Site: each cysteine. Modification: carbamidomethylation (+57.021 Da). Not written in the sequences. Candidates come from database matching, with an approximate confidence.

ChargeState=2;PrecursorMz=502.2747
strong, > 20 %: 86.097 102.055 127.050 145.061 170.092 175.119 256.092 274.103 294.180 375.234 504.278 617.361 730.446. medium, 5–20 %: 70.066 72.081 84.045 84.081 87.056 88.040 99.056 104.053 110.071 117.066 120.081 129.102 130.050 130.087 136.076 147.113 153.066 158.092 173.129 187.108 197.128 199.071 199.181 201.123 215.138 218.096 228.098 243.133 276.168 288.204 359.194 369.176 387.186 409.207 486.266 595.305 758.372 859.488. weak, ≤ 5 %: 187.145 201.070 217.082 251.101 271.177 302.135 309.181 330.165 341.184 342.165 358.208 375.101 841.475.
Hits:
1. GSEILESIR, probability 0.99
Mods: none
Chemical formula: C42H74N12O16
Calculated mass: 1002.5346 Da
Mass error: +0.3 ppm
Explained intensity: 67%
Protein match: Myosin motor domain-containing protein (DPMN_000729, A0A9D4MHX9)
Annotation:
84.045 → imm E-H2O
86.097 → imm L/I
102.055 → imm E
117.066 → a2
127.050 → b2-H2O
145.061 → b2
158.092 → y1-NH3
173.129 → int. SI-CO
175.119 → y1
199.071 → int. SE-H2O
201.123 → int. SI
215.138 → int. EI-CO
217.082 → int. SE
243.133 → int. EI
256.092 → b3-H2O
271.177 → y2-NH3
274.103 → b3
288.204 → y2
309.181 → y5^2
330.165 → int. SEI
358.208 → y3-NH3
359.194 → a4
369.176 → b4-H2O
375.234 → y3
387.186 → b4
486.266 → y4-H2O
504.278 → y4
617.361 → y5
730.446 → y6
841.475 → y7-H2O
859.488 → y7

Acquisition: Sample species: Dreissena polymorpha. Proteins were subjected to digestion with trypsin. The measurements were made on Q Exactive.